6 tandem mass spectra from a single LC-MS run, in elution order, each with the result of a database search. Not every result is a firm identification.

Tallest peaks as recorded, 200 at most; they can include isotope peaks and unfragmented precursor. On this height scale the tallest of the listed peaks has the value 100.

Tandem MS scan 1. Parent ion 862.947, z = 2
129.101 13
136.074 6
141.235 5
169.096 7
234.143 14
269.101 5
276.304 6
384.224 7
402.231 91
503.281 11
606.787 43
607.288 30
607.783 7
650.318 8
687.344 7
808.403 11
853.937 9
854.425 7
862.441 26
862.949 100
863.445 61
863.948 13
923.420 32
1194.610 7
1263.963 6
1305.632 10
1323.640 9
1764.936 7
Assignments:
- y2 +SK, 234.14
- y4 +PA, 402.23
- y5 +T, 503.28
- b7, 808.40
- b8 +N[Deamidated], 923.42
- b12, 1323.64
- y1-H2O, 129.10
- y4-H2O, 384.22
- b12-H2O, 1305.63
- parent-H2O 2+, 853.94
- parent-NH3 2+, 854.43
- int PA, 169.10
Putative peptide: RHEAEGKN[Deamidated]TVVTPASK
Estimated confidence: 80%
Lower-ranked matches: none

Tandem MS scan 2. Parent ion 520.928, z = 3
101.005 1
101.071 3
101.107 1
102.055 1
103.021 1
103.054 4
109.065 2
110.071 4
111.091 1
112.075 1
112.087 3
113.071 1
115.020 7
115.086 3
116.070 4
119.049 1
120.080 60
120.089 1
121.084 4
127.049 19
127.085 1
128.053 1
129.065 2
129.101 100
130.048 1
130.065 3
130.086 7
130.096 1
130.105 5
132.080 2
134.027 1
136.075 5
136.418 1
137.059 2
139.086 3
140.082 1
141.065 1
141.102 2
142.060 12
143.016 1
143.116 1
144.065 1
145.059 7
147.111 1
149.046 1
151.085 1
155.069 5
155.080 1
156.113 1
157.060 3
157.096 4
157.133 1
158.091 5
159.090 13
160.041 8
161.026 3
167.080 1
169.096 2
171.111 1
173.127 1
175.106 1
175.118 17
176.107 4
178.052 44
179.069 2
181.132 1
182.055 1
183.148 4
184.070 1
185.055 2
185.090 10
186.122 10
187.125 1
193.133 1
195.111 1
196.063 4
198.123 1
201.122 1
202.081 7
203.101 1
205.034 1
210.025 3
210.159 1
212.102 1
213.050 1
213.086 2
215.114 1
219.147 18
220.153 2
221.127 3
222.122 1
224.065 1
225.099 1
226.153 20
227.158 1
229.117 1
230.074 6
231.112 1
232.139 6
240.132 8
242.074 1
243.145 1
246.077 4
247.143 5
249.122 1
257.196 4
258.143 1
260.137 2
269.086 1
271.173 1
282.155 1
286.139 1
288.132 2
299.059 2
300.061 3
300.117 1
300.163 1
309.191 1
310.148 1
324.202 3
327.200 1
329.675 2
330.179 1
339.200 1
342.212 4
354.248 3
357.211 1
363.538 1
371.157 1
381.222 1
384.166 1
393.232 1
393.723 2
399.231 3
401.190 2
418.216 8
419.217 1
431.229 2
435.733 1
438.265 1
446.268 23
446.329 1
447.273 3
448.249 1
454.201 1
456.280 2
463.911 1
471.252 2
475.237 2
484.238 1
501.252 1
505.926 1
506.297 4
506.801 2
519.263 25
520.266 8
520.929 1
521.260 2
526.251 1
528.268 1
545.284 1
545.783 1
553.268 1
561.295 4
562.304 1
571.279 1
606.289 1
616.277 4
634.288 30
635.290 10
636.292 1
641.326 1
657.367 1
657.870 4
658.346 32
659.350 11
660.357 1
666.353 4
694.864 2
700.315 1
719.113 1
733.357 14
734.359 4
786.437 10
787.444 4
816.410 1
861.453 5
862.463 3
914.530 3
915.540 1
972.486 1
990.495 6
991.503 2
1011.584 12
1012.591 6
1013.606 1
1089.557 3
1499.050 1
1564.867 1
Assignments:
- y1 +R, 175.12
- y2 +G, 232.14
- y3 +W, 418.22
- y4 +T, 519.26
- y4 2+, 260.14
- y5 +D, 634.29
- y6 +V, 733.36
- y7 +K, 861.45
- y7 2+, 431.23
- y8 +E, 990.50
- y9 +V, 1089.56
- y9 2+, 545.28
- y12 2+ +GGK, 666.35
- y13 2+ +G, 694.86
- b2 +[Carbamidomethyl]-DG, 230.07
- b6, 571.28
- b6 2+, 286.14
- b7 +E, 700.32
- y1-NH3, 158.09
- y2-NH3, 215.11
- y3-NH3, 401.19
- y4-H2O, 501.25
- y5-H2O, 616.28
- y8-H2O, 972.49
- b3-H2O, 269.09
- b5-H2O, 454.20
- b6-H2O, 553.27
- a1, 145.06
- a2, 202.08
- parent 3+, 520.93
- int GGK, 243.15
- int GGGK, 300.16
- int KVE-H2O, 339.20
- int GGKV, 342.21
- int KVE, 357.21
- int VEKV, 456.28
- immonium K, 101.11
- immonium E, 102.06
- immonium R-NH3, 112.09
- immonium W, 159.09
- y3 iso1, 419.22
- y4 iso1, 520.27
- y9 2+ iso1, 545.78
- y5 iso1, 635.29
- y5 iso2, 636.29
- y6 iso1, 734.36
- y7 iso1, 862.46
- y8 iso1, 991.50
Putative peptide: [Carbamidomethyl]-DGGGKVEKVDTWGR
Estimated confidence: 50%
Lower-ranked matches: DGGGK[Carbamidomethyl]VEKVDTWGR, 15%; D[Carbamidomethyl]GGGKVEKVDTWGR, 5%

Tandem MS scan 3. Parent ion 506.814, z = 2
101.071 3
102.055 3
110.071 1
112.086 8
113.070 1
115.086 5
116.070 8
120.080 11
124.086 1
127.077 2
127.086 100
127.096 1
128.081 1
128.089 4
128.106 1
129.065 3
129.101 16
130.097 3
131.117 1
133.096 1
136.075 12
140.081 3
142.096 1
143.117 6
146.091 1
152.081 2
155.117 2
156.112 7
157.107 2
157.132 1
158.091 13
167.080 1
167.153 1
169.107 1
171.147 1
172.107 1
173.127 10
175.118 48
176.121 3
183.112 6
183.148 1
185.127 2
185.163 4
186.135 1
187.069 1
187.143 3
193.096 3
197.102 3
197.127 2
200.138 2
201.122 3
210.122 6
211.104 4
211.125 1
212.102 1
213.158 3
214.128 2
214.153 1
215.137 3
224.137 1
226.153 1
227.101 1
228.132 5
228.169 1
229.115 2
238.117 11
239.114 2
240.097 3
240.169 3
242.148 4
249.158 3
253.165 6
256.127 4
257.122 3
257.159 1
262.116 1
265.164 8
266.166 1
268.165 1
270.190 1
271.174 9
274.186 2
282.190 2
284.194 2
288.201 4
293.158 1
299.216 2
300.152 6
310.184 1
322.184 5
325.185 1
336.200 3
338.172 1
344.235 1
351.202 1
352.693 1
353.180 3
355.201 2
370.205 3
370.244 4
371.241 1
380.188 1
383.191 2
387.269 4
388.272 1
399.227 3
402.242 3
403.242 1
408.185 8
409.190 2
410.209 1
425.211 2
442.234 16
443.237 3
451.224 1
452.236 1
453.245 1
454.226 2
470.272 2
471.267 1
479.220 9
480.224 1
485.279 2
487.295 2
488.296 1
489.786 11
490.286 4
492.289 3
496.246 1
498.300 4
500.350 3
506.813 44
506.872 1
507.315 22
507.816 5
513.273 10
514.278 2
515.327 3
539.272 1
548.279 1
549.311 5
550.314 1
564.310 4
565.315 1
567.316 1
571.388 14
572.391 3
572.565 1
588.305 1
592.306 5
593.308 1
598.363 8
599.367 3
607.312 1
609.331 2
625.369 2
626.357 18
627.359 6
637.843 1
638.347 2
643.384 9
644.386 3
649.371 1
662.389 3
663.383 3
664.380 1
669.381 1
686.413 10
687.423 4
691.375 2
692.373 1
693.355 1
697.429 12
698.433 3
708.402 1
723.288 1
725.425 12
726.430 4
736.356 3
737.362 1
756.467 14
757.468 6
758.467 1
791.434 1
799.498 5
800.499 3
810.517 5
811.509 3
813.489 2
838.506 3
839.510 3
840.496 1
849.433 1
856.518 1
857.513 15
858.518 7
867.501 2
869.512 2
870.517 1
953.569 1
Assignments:
- y1 +R, 175.12
- y2 +L, 288.20
- y3 +V, 387.27
- y4 +L, 500.35
- y5 +A, 571.39
- y6 +D, 686.41
- y7 +L, 799.50
- b1 +[Carbamidomethyl]-R, 214.13
- b3 +LD, 442.23
- b4 +A, 513.27
- b5 +L, 626.36
- b6 +V, 725.43
- b7 +L, 838.51
- y1-H2O, 157.11
- y1-NH3, 158.09
- y2-H2O, 270.19
- y2-NH3, 271.17
- y3-NH3, 370.24
- y6-NH3, 669.38
- b2-NH3, 310.18
- b3-NH3, 425.21
- b4-NH3, 496.25
- b5-NH3, 609.33
- b6-NH3, 708.40
- a1, 186.14
- a2, 299.22
- a4, 485.28
- a5, 598.36
- a6, 697.43
- a7, 810.52
- parent-NH3 2+, 498.30
- parent 2+, 506.81
- int ALV, 284.19
- int LDA, 300.15
- immonium R-NH3, 112.09
- y1 iso1, 176.12
- y3 iso1, 388.27
- b3 iso1, 443.24
- parent 2+ iso1, 507.32
- parent 2+ iso2, 507.82
- b4 iso1, 514.28
- y5 iso1, 572.39
- a5 iso1, 599.37
- b5 iso1, 627.36
- a6 iso1, 698.43
- b6 iso1, 726.43
- y7 iso1, 800.50
- b7 iso1, 839.51
Putative peptide: [Carbamidomethyl]-RLDALVLR
Estimated confidence: 85%
Lower-ranked matches: none
Backbone bonds with an ion: 7 of 7
Protein: Small ribosomal subunit protein uS4 (rpsD, Q9KXP5)
Order not shown by the fragments: none

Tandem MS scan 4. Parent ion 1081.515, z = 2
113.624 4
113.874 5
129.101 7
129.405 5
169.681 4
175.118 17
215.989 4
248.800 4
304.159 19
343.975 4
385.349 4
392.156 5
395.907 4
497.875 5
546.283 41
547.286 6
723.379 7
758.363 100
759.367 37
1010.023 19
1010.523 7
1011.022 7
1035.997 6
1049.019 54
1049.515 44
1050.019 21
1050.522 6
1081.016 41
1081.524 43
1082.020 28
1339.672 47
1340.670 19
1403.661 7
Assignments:
- y1 +R, 175.12
- y2 +E, 304.16
- y4 +LE, 546.28
- y6 +PD, 758.36
- b11, 1403.66
- b11-CH4SO, 1339.67
- parent-CH4SO 2+, 1049.02
- parent 2+, 1081.02
- y4 iso1, 547.29
- y6 iso1, 759.37
- parent-CH4SO 2+ iso1, 1049.52
- parent-CH4SO 2+ iso2, 1050.02
- parent-CH4SO 2+ iso3, 1050.52
- parent 2+ iso1, 1081.52
- parent 2+ iso2, 1082.02
- b11-CH4SO iso1, 1340.67
Putative peptide: MRHYEVM[Oxidation]VILDPDLEER selected as M+1
Estimated confidence: 45%
Lower-ranked matches: M[Oxidation]RHYEVMVILDPDLEER selected as M+1, 40%
Protein: Small ribosomal subunit protein bS6 (rpsF, Q9X8U2)

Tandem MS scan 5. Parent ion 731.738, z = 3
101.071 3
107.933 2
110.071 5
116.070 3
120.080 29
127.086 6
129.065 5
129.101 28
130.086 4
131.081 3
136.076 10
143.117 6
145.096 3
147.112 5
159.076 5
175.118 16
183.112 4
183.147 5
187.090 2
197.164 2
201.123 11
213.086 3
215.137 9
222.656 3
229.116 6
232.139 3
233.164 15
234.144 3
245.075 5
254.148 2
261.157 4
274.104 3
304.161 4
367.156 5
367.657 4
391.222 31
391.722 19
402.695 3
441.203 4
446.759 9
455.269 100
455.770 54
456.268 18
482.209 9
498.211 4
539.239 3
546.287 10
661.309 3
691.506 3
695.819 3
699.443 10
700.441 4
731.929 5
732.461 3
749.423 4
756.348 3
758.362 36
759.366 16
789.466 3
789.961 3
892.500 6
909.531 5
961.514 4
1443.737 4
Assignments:
- y1 +K, 147.11
- y9, 909.53
- y9 2+, 455.27
- y15 2+, 789.47
- b2 +TG, 159.08
- y1-H2O, 129.10
- y1-NH3, 130.09
- y9-NH3, 892.50
- y9-NH3 2+, 446.76
- b3-H2O, 254.15
- b5-H2O, 498.21
- a2, 131.08
- y9 2+ iso1, 455.77
- y9 2+ iso2, 456.27
- y15 2+ iso1, 789.96
Putative peptide: TGIDEVDLIVLDPPRAGAGRK selected as M+1
Estimated confidence: 60%
Lower-ranked matches: none

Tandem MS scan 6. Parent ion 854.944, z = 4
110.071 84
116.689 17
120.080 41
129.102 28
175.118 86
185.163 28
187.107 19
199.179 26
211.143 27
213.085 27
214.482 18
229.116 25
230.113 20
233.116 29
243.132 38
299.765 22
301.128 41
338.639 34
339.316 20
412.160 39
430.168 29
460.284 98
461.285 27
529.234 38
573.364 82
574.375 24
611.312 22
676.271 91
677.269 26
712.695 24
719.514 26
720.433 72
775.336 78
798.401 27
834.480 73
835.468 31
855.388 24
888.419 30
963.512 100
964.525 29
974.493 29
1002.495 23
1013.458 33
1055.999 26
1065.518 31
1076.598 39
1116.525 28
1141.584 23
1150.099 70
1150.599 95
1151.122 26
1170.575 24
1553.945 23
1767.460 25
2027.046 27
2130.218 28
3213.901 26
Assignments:
- y1 +R, 175.12
- y4 +SVV, 460.28
- y5 +L, 573.36
- y6 +F, 720.43
- y7 +N, 834.48
- y8 +E, 963.51
- y9 +I, 1076.60
- y20 2+, 1150.10
- b2 +HY, 301.13
- b3 +E, 430.17
- b4 +V, 529.23
- b5 +M[Oxidation], 676.27
- b5 2+, 338.64
- b6 +V, 775.34
- b7 +I, 888.42
- b9 +LD, 1116.53
- y20-NH3 2+, 1141.58
- b3-H2O, 412.16
- b18-H2O 2+, 1056.00
- int SV, 187.11
- int PL, 211.14
- int DP, 213.09
- int EV, 229.12
- int LE, 243.13
- immonium H, 110.07
- immonium F, 120.08
- y4 iso1, 461.29
- b5 iso1, 677.27
- y20 2+ iso1, 1150.60
Putative peptide: HYEVM[Oxidation]VILDPDLEERSVSPLIENFLSVVR selected as M+2
Estimated confidence: 99%
Lower-ranked matches: none
Backbone bonds with an ion: 14 of 28
Protein: Small ribosomal subunit protein bS6 (rpsF, Q9X8U2)
Order not shown by the fragments: H1-Y2, L8-D9, P10-L20, S26-V28

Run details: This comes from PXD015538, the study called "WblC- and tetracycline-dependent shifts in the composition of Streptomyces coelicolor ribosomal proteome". Species sampled: Streptomyces coelicolor A3(2). Experimental condition: strain: A3(2); material: 70S ribosome fraction; genotype: wblC deletion mutant; treatment: tetracycline; dose: 0.25 µg/ml; time: 2 h. Digest: trypsin. The fragmentation method was HCD, and the measurements were made on Q Exactive.